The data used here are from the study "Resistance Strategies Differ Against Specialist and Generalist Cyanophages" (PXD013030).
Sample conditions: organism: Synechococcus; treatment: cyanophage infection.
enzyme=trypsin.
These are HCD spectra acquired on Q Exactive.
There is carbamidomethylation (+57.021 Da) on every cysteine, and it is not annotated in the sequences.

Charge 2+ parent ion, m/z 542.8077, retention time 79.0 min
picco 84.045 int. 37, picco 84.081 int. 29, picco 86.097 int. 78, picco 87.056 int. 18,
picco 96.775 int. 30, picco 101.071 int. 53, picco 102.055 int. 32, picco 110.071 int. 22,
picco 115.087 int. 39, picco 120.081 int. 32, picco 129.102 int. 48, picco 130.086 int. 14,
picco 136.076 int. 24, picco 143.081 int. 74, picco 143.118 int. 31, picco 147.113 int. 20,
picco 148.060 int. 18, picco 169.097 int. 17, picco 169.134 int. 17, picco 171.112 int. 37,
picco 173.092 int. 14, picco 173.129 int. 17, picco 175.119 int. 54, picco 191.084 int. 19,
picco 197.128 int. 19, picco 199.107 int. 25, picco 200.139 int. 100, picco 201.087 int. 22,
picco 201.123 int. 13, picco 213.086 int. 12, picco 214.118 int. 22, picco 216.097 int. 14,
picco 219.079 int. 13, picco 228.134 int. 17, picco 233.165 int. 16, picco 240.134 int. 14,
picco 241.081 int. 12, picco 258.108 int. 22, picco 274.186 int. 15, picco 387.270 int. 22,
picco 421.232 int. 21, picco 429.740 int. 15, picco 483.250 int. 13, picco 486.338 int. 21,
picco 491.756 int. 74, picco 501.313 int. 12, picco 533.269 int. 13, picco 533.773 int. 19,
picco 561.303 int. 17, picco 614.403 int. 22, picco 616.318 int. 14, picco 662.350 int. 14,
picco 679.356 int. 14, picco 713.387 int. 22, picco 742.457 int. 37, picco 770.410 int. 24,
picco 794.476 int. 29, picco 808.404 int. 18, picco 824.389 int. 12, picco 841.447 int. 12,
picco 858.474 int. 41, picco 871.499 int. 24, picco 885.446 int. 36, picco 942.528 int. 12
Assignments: 175.119 = y1; 274.186 = y2; 387.270 = y3; 486.338 = y4; 614.403 = y5; 742.457 = y6; 871.499 = y7; 942.528 = y8; 143.081 = b2; 214.118 = b3; 115.087 = a2; 84.045 = immonium E-H2O; 86.097 = immonium L/I; 101.071 = immonium Q; 102.055 = immonium E
Candidates:
1) AAAEQQVLVR: 0.99
Chemical formula: C46H81N15O15
Monoisotopic mass: 1083.6037 Da
Error: -2.6 ppm
Intensity explained: 33%
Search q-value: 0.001
Observed mass: 1083.601 Da